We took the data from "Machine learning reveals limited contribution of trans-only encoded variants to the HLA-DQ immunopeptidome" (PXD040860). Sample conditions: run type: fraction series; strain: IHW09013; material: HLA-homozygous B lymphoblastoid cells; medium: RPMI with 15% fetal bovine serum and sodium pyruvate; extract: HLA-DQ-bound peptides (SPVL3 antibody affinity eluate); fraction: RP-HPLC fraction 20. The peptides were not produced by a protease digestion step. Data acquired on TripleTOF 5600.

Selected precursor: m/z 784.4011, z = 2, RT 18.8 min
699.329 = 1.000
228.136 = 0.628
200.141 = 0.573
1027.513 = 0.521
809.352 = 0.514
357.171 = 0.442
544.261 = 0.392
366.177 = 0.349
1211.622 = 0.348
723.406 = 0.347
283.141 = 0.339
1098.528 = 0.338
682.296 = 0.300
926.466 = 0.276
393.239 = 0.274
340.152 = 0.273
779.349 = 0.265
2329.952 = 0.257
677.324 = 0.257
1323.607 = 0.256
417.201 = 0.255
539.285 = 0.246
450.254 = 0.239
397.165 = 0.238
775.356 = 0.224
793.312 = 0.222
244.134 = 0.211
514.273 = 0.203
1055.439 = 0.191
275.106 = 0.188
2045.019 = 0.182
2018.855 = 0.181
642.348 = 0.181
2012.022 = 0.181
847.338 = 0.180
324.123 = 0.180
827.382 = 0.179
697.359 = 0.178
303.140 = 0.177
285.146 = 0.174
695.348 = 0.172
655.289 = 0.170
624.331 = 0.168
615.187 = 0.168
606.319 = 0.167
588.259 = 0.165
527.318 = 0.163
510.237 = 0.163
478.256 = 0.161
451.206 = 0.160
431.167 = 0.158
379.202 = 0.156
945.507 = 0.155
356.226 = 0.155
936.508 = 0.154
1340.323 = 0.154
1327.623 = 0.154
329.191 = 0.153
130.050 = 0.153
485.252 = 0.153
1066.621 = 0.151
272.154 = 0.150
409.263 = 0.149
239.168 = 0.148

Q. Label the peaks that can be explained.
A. 303.140 -> y2 +FH | 417.201 -> y3 +N | 699.329 -> y6 +PGQ | 827.382 -> y7 +Q | 926.466 -> y8 +V | 1027.513 -> y9 +T | 514.273 -> y9 2+ | 1098.528 -> y10 +A | 1211.622 -> y11 +L | 606.319 -> y11 2+ | 228.136 -> b2 +NI | 357.171 -> b3 +E | 642.348 -> b6 +LAT | 682.296 -> y6-NH3 | 1323.607 -> y12-NH3 | 340.152 -> b3-NH3 | 624.331 -> b6-H2O | 723.406 -> b7-H2O | 200.141 -> a2 | 329.191 -> a3 | 283.141 -> int. QPG | 356.226 -> int. IEL | 544.261 -> int. PGQNF

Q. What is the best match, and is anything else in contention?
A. NIELATVQPGQNFH (0.99)

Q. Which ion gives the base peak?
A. At m/z 699.329 the ion is y6, which denotes the last 6 residues (PGQNFH), charge 1+.

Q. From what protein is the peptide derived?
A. Proteasome subunit alpha type-5 (PSMA5, P28066), residues 214 to 227.

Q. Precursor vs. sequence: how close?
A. The mass error is +5.5 ppm, as the calculated m/z is 784.3968.